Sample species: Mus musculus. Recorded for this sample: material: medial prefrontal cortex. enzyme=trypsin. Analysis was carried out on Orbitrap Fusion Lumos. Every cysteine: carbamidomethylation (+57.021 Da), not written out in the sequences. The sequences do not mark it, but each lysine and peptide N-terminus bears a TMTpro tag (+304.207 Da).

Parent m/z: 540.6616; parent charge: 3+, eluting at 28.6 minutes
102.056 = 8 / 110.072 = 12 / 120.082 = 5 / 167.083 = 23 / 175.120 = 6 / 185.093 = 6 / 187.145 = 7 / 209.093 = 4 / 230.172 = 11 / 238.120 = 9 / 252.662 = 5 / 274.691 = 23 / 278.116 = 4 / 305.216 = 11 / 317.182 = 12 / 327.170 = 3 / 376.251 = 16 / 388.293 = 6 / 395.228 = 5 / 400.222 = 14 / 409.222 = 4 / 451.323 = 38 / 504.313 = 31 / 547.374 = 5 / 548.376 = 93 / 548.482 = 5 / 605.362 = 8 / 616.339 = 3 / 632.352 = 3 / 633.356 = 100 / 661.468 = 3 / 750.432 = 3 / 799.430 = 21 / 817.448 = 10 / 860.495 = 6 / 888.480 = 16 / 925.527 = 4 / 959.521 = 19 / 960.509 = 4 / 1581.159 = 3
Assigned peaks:
mz,ion
451.323,y1
548.376,y2
274.691,y2^2
661.468,y3
376.251,b1
504.313,b2
633.356,b3
817.448,b5
888.480,b6
959.521,b7
616.339,b3-17
799.430,b5-18
605.362,a3
167.083,int. PS-18
185.093,int. PS
327.170,int. PSAA
102.056,immonium E
305.216,cleaved tag
Putative peptide: AQEPSAAIPK
Confidence in the match: 99%
Theoretical neutral mass: 1618.9540 Da
Bond coverage: 8 of 9
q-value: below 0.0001
Measured neutral mass: 1618.963 Da
Order not shown by the fragments: P4-S5